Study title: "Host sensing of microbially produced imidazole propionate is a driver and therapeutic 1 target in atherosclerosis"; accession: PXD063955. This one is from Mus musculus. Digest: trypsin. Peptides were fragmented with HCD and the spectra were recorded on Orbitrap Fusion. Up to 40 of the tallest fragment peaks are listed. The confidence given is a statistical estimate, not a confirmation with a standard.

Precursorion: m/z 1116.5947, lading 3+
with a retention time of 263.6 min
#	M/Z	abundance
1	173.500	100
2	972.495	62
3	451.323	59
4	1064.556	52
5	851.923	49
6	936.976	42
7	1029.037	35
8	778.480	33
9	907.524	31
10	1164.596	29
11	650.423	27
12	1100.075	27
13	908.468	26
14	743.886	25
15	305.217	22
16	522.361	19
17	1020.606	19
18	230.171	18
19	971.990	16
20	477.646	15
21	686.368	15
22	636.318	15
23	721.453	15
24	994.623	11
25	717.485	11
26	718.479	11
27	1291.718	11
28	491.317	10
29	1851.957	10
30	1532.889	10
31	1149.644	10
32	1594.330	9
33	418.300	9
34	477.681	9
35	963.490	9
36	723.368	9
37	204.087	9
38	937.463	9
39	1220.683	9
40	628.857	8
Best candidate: [TMTpro]-SEDSTK[TMTpro]DDTDLGALAAEIEGAGAAK[TMTpro]
Confidence: very strong, 99%
Close rivals: none
PTMs: a TMTpro tag on the N-terminus, a TMTpro tag on K6 and a TMTpro tag on K25; Calculated monoisotopic mass: 3346.7562 Da; Share of listed intensity explained: 71%; Backbone bonds with an ion: 18 of 24; Source protein: Eukaryotic translation initiation factor 5B (Eif5b, Q05D44); Protein positions: 9-33; Organism: Mus musculus; Residues whose order the peaks leave open: S1-D3, S4-K6, T9-D10, G22-A23
Annotated peaks: 972.495 (b13^2+), 451.323 (y1), 1064.556 (b15^2+), 851.923 (b10^2+), 936.976 (b12^2+), 1029.037 (b14^2+), 778.480 (y6), 907.524 (y7), 1164.596 (b17^2+), 650.423 (y4), 1100.075 (b16^2+), 908.468 (b11^2+), 743.886 (b8^2+), 305.217 (cleaved tag), 522.361 (y2), 1020.606 (y8), 686.368 (b7^2+), 636.318 (b3), 721.453 (y5), 1291.718 (y11), 1149.644 (y9), 963.490 (b13-H2O^2+), 1220.683 (y10), 628.857 (b6^2+)